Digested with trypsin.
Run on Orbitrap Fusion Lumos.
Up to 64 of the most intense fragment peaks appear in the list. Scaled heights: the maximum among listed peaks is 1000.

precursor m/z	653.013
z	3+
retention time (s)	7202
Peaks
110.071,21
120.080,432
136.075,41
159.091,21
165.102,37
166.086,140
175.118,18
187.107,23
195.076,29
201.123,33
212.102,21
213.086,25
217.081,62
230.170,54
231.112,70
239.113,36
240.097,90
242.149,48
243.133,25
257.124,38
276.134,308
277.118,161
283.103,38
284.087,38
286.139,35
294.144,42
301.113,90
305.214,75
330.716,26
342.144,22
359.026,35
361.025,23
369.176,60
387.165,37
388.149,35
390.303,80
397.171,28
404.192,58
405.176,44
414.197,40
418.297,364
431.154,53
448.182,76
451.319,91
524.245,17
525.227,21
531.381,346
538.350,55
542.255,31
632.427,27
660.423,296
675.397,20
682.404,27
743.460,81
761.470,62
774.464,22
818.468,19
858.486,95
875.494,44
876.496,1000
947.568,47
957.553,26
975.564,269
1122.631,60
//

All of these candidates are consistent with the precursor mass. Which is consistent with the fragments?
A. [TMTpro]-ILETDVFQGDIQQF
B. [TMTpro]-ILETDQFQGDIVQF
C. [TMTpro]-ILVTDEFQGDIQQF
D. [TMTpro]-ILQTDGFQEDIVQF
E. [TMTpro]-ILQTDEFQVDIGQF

[TMTpro]-ILETDVFQGDIQQF, labeled A. Matches among the b and y ions: 9 for A, 7 for B, 6 for C, 4 for D and 4 for E.

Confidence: 0.99
Peak identities: 120.08 Imm-F | 166.09 y1 | 217.08 internal TD | 242.15 internal IQ | 243.13 internal LE | 257.12 internal QQ | 276.13 y2-H2O | 277.12 y2-NH3 | 286.14 internal GDI | 294.14 y2 | 301.11 internal QGD | 305.21 tag ion | 390.30 a1 | 404.19 y3-H2O | 405.18 y3-NH3 | 414.20 internal QGDI | 418.30 b1 | 448.18 internal FQGD | 531.38 b2 | 632.43 a3 | 660.42 b3 | 743.46 b4-H2O | 761.47 b4 | 858.49 b5-H2O | 876.50 b5 | 947.57 a6 | 957.55 b6-H2O | 975.56 b6 | 1122.63 b7